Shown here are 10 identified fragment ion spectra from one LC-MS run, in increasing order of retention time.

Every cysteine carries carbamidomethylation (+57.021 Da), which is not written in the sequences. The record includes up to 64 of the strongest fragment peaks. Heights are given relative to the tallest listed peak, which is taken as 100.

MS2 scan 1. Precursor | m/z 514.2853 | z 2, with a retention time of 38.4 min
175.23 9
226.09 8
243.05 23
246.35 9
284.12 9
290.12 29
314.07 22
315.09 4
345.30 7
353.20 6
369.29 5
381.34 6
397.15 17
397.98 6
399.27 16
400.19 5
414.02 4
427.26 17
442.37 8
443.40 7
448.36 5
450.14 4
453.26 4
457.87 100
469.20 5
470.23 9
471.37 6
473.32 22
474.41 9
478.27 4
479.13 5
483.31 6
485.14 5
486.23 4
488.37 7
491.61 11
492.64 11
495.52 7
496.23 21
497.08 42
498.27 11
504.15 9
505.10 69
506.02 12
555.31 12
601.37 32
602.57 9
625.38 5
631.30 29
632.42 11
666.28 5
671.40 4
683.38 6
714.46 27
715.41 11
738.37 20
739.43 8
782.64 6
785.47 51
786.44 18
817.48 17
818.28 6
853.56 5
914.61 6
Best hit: NQALQGAVAR
ID confidence: 0.99
Runners-up: none in contention
Explained peaks: parent-H2O++ = 505.10 | y8+ = 785.47 | y6+ = 601.37 | y7+ = 714.46 | b2+ = 243.05 | b3+ = 314.07 | y5+ = 473.32 | y8+ isotope = 786.44 | b4+ = 427.26 | a4+ or y4-NH3+ = 399.27 | b5+ = 555.31 | y7+ isotope = 715.41 | y6+ isotope = 602.57 | y5+ isotope = 474.41 | y1+ = 175.23 | b2-NH3+ = 226.09 | y3+ = 345.30 | b7+ = 683.38 | b9+ = 853.56 | b7-NH3+ = 666.28

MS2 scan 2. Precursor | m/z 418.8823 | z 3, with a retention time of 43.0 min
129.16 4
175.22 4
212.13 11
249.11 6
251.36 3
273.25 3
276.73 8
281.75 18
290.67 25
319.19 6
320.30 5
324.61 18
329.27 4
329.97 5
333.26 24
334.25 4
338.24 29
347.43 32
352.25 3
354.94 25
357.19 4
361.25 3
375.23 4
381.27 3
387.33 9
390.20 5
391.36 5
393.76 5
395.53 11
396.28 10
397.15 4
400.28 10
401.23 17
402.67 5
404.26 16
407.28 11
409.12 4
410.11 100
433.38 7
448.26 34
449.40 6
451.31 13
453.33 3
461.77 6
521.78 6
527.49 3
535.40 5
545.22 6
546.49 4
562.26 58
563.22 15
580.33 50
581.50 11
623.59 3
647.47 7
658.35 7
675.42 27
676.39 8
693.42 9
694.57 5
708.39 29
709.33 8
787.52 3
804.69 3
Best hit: IHTVELNDGEK
ID confidence: 0.99
Runners-up: none in contention
Explained peaks: y5+ = 562.26 | b5+ = 580.33 | y4+ = 448.26 | b6++ = 347.43 | y6++ or b6-H2O++ = 338.24 | y6+ = 675.42 | b5++ = 290.67 | y3+ = 333.26 | y5++ or b5-H2O++ = 281.75 | b7++ = 404.26 | y5+ isotope = 563.22 | b4+ = 451.31 | b5+ isotope = 581.50 | b6+ = 693.42 | y6+ isotope = 676.39 | b8++ = 461.77 | y4+ isotope = 449.40 | b6+ isotope = 694.57 | y1-H2O+ = 129.16 | b3+ = 352.25

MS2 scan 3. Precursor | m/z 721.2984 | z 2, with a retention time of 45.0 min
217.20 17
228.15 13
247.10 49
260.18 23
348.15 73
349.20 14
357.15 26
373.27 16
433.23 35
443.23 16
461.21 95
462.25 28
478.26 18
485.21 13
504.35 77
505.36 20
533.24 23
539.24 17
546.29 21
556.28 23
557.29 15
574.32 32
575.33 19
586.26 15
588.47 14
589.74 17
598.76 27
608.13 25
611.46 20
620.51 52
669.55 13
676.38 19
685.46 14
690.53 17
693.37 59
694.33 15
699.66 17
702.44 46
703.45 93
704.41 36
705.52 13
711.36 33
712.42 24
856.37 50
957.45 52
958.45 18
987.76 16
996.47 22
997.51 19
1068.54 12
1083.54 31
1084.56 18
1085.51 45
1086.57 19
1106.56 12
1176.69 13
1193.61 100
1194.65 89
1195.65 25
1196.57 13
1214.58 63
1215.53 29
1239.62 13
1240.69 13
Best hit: NIEQTYCENDR
ID confidence: 0.90
Runners-up: none in contention
Explained peaks: y9+ = 1214.58 | y5+ = 693.37 | y7+ = 957.45 | y6+ = 856.37 | y8+ = 1085.51 | y9+ isotope = 1215.53 | b3+ = 357.15 | y4+ = 533.24 | y8+ isotope = 1086.57 | y7+ isotope = 958.45 | b5+ = 586.26 | y5+ isotope = 694.33 | b4+ = 485.21 | b2+ = 228.15

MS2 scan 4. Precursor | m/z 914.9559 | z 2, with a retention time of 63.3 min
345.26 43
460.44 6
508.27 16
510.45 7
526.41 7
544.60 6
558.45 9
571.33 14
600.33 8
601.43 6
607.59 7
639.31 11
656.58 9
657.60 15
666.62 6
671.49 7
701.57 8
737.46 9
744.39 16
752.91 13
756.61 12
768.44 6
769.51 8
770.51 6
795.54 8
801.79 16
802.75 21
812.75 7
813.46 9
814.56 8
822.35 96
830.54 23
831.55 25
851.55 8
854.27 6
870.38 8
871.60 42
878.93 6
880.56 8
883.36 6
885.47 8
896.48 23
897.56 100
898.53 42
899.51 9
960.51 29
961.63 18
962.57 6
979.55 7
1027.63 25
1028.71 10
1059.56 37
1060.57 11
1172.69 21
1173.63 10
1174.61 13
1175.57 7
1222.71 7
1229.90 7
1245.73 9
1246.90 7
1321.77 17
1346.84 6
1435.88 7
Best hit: ILVDSELVESHVNCSK
ID confidence: 0.99
Runners-up: none in contention
Explained peaks: y9+ = 1059.56 | y8+ = 960.51 | y7+ = 831.55 | y10+ = 1172.69 | y8+ isotope = 961.63 | b12+ = 1321.77 | y6+ = 744.39 | y4+ = 508.27 | b6+ = 657.60 | y9+ isotope = 1060.57 | b6-H2O+ = 639.31 | y10+ isotope = 1173.63 | y7-H2O+ = 813.46 | b8-H2O+ = 851.55 | b13+ = 1435.88 | b5-H2O+ = 510.45 | b11+ = 1222.71 | b7+ = 770.51

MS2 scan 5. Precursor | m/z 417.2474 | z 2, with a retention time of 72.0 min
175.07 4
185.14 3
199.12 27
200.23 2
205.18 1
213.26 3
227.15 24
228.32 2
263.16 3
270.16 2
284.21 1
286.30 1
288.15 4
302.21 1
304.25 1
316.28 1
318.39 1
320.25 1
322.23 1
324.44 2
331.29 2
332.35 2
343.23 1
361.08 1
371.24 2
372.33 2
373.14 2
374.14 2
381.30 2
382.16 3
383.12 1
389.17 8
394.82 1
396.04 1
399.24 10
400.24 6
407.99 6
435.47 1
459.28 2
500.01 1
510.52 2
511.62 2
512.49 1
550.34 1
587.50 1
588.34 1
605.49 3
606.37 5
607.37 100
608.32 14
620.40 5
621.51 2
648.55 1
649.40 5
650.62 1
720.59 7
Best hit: IIGDIFR
ID confidence: 0.99
Runners-up: none in contention
Explained peaks: y5+ = 607.37 | a2+ = 199.12 | b2+ = 227.15 | y5+ isotope = 608.32 | b4+ = 399.24 | y1+ = 175.07 | b4-NH3+ = 382.16 | b4-H2O+ = 381.30

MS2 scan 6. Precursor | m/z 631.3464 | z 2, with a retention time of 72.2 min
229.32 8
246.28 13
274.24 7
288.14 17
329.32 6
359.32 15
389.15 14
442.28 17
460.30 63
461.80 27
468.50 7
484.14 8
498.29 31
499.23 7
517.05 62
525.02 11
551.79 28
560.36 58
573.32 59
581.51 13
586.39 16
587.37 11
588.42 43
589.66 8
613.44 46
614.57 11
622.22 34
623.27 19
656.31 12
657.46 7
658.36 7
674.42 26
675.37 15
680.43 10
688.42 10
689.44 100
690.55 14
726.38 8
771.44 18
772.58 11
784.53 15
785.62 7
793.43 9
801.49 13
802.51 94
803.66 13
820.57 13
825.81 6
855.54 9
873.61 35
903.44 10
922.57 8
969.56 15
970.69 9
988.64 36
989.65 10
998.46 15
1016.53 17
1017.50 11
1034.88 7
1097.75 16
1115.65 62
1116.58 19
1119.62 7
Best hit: AAMDALTQTLVK
ID confidence: 0.99
Runners-up: none in contention
Explained peaks: y6+ = 689.44 | y7+ = 802.51 | y4+ or b5+ = 460.30 | b11+ = 1115.65 | b6+ = 573.32 | y10++ = 560.36 | y5+ = 588.42 | y9+ = 988.64 | y8+ = 873.61 | parent-H2O++ = 622.22 | b7+ = 674.42 | b11+ isotope = 1116.58 | b5-H2O+ = 442.28 | b10+ = 1016.53 | y7-H2O+ or b8-H2O+ = 784.53 | y3+ = 359.32 | b10-H2O+ = 998.46 | b7+ isotope = 675.37 | b4+ = 389.15 | y6+ isotope = 690.55 | y2+ = 246.28 | y7+ isotope = 803.66 | b7-H2O+ = 656.31 | b10+ isotope = 1017.50 | y9+ isotope = 989.65 | b9+ = 903.44 | y8-H2O+ = 855.54 | y2-NH3+ = 229.32 | y10+ = 1119.62 | b3+ = 274.24

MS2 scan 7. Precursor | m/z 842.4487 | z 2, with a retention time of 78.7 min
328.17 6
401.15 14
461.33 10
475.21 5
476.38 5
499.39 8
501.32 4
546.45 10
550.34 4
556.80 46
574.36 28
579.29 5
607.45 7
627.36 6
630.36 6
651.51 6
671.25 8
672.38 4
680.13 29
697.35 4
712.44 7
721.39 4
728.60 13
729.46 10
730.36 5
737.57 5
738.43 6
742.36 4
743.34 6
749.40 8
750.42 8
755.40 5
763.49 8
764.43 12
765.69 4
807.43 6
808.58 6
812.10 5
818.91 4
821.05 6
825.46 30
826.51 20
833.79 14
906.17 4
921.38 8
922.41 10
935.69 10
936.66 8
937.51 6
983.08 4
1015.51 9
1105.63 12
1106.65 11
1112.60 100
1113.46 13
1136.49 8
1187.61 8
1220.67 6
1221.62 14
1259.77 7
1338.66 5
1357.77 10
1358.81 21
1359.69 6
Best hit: NLVHDGLGDGVFLATR
ID confidence: 0.90
Runners-up: none in contention
Explained peaks: parent-H2O++ = 833.79 | y11+ = 1105.63 | b9++ = 461.33 | y9+ = 935.69 | y13+ = 1357.77 | y7+ = 763.49 | b9+ = 921.38 | y9+ isotope = 936.66 | b7+ = 749.40 | y5+ = 607.45 | y12+ = 1220.67 | b5+ = 579.29 | a7+ = 721.39

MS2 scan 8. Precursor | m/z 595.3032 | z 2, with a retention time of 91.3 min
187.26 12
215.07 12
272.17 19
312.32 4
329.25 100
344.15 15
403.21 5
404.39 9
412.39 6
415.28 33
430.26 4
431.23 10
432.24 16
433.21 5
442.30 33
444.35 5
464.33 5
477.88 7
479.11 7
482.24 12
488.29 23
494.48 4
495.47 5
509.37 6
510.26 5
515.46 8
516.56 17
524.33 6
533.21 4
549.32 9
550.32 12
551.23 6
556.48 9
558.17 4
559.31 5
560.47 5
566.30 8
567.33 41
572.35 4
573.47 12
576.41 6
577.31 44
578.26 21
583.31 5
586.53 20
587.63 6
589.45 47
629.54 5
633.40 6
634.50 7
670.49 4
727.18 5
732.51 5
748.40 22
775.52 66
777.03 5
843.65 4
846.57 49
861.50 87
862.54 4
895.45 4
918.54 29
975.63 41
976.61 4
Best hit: DVEAWFLGPR
ID confidence: 0.99
Runners-up: none in contention
Explained peaks: y3+ = 329.25 | b7+ = 861.50 | y6+ = 775.52 | y7+ = 846.57 | y5+ = 589.45 | y8+ = 975.63 | b4+ = 415.28 | y4+ = 442.30 | b8+ = 918.54 | y8++ = 488.29 | b6+ = 748.40 | parent-H2O++ = 586.53 | y2+ = 272.17 | b3+ = 344.15 | b2+ = 215.07 | a2+ = 187.26 | b5-H2O+ = 583.31 | y3-NH3+ = 312.32 | b7+ isotope = 862.54 | y8+ isotope = 976.61 | y5-NH3+ = 572.35

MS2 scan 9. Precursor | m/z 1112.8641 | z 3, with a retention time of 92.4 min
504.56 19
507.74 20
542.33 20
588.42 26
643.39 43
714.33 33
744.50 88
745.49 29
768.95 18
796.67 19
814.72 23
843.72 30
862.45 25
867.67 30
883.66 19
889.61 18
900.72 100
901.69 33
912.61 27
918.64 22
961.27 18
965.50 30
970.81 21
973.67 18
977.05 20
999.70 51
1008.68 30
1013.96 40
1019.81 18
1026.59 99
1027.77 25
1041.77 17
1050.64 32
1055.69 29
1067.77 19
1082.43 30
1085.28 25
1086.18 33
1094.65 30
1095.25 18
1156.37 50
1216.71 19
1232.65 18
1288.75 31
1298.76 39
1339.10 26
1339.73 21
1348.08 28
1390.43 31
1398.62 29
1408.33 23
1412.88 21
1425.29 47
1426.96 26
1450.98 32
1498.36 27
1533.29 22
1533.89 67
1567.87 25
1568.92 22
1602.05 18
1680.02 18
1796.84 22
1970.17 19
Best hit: VDPGETDPTNPDTDGDGLLDGLELGVTTAQAPR
ID confidence: 0.90
Runners-up: none in contention
Explained peaks: y9+ = 900.72 | b10+ = 1026.59 | y7+ = 744.50 | y20++ = 999.70 | y23++ = 1156.37 | y6+ = 643.39 | y10+ = 1013.96 | b7+ = 714.33 | y9+ isotope = 901.69 | y8+ = 843.72 | b10-H2O+ = 1008.68 | b28++ = 1398.62 | y7+ isotope = 745.49 | b27++ = 1348.08 | b9+ = 912.61 | b10+ isotope = 1027.77 | b18+ = 1796.84 | b31++ = 1533.29 | b13+ = 1339.73 | y5+ = 542.33 | y10++ = 507.74 | y9-NH3+ = 883.66

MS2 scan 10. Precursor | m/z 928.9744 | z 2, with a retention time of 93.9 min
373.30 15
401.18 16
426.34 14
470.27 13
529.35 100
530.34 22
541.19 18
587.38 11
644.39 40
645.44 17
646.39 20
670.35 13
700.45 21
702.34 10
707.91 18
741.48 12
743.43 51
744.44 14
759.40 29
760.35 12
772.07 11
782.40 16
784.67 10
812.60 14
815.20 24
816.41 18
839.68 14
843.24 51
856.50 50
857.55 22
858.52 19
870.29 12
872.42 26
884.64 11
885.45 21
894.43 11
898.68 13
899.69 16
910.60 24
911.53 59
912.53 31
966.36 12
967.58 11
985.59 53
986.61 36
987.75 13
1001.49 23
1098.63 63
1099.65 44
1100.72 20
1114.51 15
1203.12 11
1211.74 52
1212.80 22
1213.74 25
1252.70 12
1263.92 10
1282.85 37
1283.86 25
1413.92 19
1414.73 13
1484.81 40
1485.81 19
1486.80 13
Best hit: GDAAEMALLELVDRPEK
ID confidence: 0.99
Runners-up: none in contention
Explained peaks: y4+ = 529.35 | y9+ = 1098.63 | y8+ = 985.59 | y10+ = 1211.74 | y6+ = 743.43 | y15++ = 843.24 | y7+ = 856.50 | y9+ isotope = 1099.65 | y5+ = 644.39 | b14+ = 1484.81 | y11+ = 1282.85 | y8+ isotope = 986.61 | b8+ = 759.40 | b9+ = 872.42 | b12+ = 1213.74 | y11+ isotope = 1283.86 | b10+ = 1001.49 | y4+ isotope = 530.34 | y10+ isotope = 1212.80 | y7+ isotope = 857.55 | b7+ = 646.39 | y12+ = 1413.92 | b14+ isotope = 1485.81 | y5+ isotope = 645.44 | y3+ = 373.30 | b11+ = 1114.51 | y6+ isotope = 744.44 | y12+ isotope = 1414.73 | b8+ isotope = 760.35 | y13++ = 772.07

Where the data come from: The sample analysed here came from Myxococcus xanthus DK 1622. Proteomics of Myxococcus xanthus colony boundaries formed between wild-type DK1622 and the incompatible immunity mutant ΔMXAN_0049 on agar plates. Cells from the boundary zone are compared with cells from non-boundary interaction zones (DK1622 against DK1622 and ΔMXAN_0049 against ΔMXAN_0049), with three biological replicates each. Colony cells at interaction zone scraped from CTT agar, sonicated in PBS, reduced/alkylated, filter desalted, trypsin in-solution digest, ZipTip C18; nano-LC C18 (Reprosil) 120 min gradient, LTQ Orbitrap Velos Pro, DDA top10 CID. Recorded for this sample: strain: DK1622; material: colony cells from interaction zone; medium: CTT agar (1.5%); pairing: wild type with wild type (non-boundary); genotype: wild type. Digestion was done with trypsin. Instrument: LTQ Orbitrap Velos (fragmentation by CID). Fragment masses are of low resolution, good to about 0.5 m/z.